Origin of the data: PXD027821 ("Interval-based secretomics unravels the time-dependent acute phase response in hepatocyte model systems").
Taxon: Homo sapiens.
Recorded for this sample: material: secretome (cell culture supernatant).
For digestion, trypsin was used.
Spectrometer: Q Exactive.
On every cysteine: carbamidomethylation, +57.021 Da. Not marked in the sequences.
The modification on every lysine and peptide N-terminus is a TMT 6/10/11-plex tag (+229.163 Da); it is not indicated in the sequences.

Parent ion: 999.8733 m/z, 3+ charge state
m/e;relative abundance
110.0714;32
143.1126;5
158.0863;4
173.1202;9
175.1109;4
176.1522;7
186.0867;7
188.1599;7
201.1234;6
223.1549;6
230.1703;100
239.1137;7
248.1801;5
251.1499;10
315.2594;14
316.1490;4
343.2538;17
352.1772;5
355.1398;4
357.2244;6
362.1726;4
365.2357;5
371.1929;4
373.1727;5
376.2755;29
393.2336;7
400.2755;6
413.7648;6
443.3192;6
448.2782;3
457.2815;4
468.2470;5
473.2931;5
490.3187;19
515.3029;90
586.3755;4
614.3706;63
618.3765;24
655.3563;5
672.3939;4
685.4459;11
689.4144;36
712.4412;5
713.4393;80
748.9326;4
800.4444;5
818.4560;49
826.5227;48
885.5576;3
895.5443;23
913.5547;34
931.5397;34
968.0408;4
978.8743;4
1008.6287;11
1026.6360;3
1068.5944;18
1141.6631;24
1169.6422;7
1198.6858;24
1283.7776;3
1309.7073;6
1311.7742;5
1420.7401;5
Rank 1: IGDVVLSIDGINAQGM[+15.9949]THLEAQNK - 99%
Chemical formula: C123[13C]8H219N33[15N]2O42S
Calculated monoisotopic mass: 2996.6007 Da
Precursor mass error: -0.9 ppm
Intensity explained: 88%
Bond coverage: 19 of 23
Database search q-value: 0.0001
Protein match: PDZ and LIM domain protein 5 (PDLIM5, Q96HC4)
Protein's organism: Homo sapiens
Residues whose order the peaks leave open: N12-M16
Matched peaks:
110.0714,imm H
186.0867,int. NA
201.1234,int. LS
223.1549,int. HL-CO
230.1703,whole tag
239.1137,int. TH
251.1499,int. HL
315.2594,a1
316.1490,int. SID
343.2538,b1
371.1929,int. GDVV
373.1727,int. SIDG
376.2755,y1
400.2755,b2
473.2931,y2-NH3
490.3187,y2
515.3029,b3
586.3755,a4
614.3706,b4
618.3765,y3
672.3939,y4-NH3
685.4459,a5
689.4144,y4
713.4393,b5
800.4444,y5-H2O
818.4560,y5
826.5227,b6
885.5576,a7
895.5443,b7-H2O
913.5547,b7
931.5397,y6
1008.6287,b8-H2O
1026.6360,b8
1068.5944,y7
1141.6631,b9
1169.6422,y8
1198.6858,b10
1283.7776,a11
1309.7073,y10-CH4SO
1311.7742,b11